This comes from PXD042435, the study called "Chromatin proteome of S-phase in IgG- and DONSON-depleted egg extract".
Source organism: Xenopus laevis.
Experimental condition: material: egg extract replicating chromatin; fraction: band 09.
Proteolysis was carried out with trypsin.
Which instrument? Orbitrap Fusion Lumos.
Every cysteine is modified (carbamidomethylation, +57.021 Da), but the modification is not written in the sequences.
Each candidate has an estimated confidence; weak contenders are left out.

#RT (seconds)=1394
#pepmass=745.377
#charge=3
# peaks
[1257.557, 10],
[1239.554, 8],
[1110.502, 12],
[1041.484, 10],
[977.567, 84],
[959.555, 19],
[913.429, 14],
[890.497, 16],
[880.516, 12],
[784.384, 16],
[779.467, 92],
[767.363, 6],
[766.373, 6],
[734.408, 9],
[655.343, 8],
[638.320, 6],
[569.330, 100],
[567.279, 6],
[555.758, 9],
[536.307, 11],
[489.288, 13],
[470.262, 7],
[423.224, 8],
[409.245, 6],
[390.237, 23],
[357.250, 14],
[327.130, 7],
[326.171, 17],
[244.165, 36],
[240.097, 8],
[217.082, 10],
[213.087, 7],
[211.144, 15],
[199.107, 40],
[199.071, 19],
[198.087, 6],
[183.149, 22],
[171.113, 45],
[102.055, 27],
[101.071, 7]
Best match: LGLGENAEEQSEPTPIPDLPK (99%)
Theoretical neutral mass: 2233.1114 Da
Intensity explained: 93%
Bond coverage: 12 of 20
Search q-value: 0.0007
Labelled peaks:
| m/z | ion |
|---|---|
| 101.071 | imm Q |
| 102.055 | imm E |
| 171.113 | b2 |
| 183.149 | internal-PI-CO |
| 199.071 | internal-SE-H2O |
| 199.107 | internal-PT |
| 211.144 | internal-PI |
| 213.087 | internal-PD |
| 217.082 | internal-SE |
| 244.165 | y2 |
| 326.171 | internal-IPD |
| 357.250 | y3 |
| 390.237 | y7 2+ |
| 409.245 | internal-PTPI |
| 423.224 | internal-PIPD |
| 470.262 | b5 |
| 489.288 | y9 2+ |
| 536.307 | internal-PIPDL |
| 567.279 | b6-NH3 |
| 569.330 | y5 |
| 638.320 | b7-NH3 |
| 655.343 | b7 |
| 766.373 | b8-H2O |
| 767.363 | b8-NH3 |
| 779.467 | y7 |
| 784.384 | b8 |
| 880.516 | y8 |
| 913.429 | b9 |
| 959.555 | y9-H2O |
| 977.567 | y9 |
| 1041.484 | b10 |
| 1110.502 | b11-H2O |
| 1239.554 | b12-H2O |
| 1257.557 | b12 |